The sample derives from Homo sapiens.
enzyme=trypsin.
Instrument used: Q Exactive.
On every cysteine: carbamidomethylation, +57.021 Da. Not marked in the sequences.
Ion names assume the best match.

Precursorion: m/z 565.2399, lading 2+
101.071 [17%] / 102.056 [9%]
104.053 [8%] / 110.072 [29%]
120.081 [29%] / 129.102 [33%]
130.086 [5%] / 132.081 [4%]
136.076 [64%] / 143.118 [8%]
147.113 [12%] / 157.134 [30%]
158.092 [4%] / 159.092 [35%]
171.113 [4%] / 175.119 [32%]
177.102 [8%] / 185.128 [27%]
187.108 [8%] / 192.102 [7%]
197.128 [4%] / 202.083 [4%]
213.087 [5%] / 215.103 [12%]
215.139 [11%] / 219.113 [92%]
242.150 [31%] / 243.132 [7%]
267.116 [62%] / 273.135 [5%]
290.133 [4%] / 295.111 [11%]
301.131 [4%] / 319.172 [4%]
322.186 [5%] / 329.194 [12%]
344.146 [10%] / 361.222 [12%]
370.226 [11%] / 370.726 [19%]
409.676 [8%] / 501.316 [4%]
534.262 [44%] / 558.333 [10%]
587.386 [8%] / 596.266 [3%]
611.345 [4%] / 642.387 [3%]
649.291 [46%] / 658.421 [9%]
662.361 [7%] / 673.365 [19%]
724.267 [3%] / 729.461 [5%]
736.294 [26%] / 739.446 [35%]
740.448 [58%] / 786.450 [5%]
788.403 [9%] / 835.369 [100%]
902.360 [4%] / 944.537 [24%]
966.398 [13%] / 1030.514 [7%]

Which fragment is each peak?
175.119 → y1 +R
319.172 → y3 +SG
534.262 → y5 +SQ
649.291 → y6 +D
835.369 → y7 +W
295.111 → b2 +YM
158.092 → y1-NH3
409.676 → y7-NH3(2+)
267.116 → a2
101.071 → immonium Q
104.053 → immonium M
136.076 → immonium Y
159.092 → immonium W

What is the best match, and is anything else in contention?
YMWDSQSGR
Chance of being right: 99%
Lower-ranked matches: none found

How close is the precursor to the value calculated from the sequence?
Calculation gives m/z 565.2402, hence an error of -0.5 ppm.

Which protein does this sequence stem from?
mRNA turnover protein 4 homolog (MRTO4, Q9UKD2), residues 206 to 214.

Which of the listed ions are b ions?
b2.